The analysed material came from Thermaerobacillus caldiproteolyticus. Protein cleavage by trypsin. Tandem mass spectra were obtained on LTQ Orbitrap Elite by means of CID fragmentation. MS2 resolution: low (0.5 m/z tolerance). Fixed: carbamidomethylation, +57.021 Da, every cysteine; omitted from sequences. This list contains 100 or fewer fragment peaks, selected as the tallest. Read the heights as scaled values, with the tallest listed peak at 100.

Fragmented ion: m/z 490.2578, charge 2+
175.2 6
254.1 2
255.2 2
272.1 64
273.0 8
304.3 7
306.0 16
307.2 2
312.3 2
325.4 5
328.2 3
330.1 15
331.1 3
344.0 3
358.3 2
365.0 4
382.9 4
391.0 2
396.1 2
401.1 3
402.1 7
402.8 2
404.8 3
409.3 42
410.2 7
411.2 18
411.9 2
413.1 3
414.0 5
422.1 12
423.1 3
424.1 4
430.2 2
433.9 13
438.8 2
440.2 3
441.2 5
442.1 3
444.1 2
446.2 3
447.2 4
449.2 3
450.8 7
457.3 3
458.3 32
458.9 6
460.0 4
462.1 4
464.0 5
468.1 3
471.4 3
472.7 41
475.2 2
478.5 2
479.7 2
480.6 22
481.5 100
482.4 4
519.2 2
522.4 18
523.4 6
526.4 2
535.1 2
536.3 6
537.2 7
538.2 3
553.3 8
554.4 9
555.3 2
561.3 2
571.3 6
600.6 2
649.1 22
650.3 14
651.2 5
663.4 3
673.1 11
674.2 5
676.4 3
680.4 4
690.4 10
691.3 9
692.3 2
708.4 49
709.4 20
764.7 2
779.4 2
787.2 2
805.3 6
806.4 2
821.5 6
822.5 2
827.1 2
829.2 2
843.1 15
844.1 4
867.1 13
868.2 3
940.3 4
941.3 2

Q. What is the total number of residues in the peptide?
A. The peptide has 9 residues.

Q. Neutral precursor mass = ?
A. Result 978.501 Da; calc: (m/z − 1.00728) × 2.

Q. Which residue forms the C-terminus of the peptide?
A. R, that is, arginine.

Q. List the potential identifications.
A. GTGNQIHPR (prob. 99%)

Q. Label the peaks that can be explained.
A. {"y1": 175.2, "y2": 272.1, "b4": 330.1, "y3": 409.3, "y3 13C": 410.2, "y7(2+)": 411.2, "b5-H2O": 440.2, "b5-NH3": 441.2, "b5": 458.3, "prec-H2O(2+)": 481.5, "y4": 522.4, "y4 13C": 523.4, "b6-H2O": 553.3, "b6-NH3": 554.4, "b6-NH3 13C": 555.3, "b6": 571.3, "b7-H2O": 690.4, "b7": 708.4, "b7 13C": 709.4, "b8": 805.3, "b8 13C": 806.4, "y7": 821.5, "y7 13C": 822.5}

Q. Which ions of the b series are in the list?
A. b4, b5, b6, b7 and b8.